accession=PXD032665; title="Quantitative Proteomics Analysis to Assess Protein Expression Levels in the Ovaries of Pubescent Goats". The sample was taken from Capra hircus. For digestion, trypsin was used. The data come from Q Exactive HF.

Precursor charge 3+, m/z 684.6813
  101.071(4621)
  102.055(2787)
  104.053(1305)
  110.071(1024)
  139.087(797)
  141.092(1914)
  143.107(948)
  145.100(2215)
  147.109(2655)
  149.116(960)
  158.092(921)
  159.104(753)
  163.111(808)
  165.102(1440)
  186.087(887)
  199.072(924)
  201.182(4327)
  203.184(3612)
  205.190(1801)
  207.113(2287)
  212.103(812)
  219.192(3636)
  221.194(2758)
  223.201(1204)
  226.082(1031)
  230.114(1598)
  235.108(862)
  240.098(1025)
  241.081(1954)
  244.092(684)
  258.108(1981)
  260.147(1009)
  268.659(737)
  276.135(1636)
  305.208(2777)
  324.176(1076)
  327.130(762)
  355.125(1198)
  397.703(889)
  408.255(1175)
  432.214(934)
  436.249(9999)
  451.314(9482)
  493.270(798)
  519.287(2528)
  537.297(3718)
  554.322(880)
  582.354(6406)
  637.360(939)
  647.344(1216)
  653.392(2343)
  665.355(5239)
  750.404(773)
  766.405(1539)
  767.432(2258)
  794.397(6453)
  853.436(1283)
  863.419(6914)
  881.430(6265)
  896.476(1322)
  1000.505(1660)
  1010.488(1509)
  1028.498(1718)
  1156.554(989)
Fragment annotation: b1 at 436.249; y1 at 451.314; b5-H2O at 863.419; b4 at 794.397; y2 at 582.354; b5 at 881.430; b3 at 665.355; immonium Q at 101.071; b2 at 537.297; immonium E at 102.055; tag ion at 305.208; b2-H2O at 519.287; y3 at 653.392; int SF-CO at 207.113; y4 at 767.432; int QE at 258.108; b6 at 1028.498; a6 at 1000.505; int FQ at 276.135; int TQ at 230.114; a4 at 766.405; b6-H2O at 1010.488; y5 at 896.476; immonium M at 104.053; a5 at 853.436; b3-H2O at 647.344; a1 at 408.255; int EN-H2O at 226.082; int QE-H2O at 240.098; b7 at 1156.554; a3 at 637.360; int NA-CO at 158.092; int NA at 186.087; int SF at 235.108; int TQ-H2O at 212.103; y4-NH3 at 750.404; int EN at 244.092
Proposed sequence: [iTRAQ8plex]-MTQESFQENAMK[iTRAQ8plex]
P(correct): 99%
Modifications: an iTRAQ 8-plex tag on the N-terminus and an iTRAQ 8-plex tag on K12
Calculated mass: 2051.0277 Da
Error: -2.8 ppm
Share of listed intensity explained: 71%
Bonds covered: 11 of 11
Residues whose order the peaks leave open: none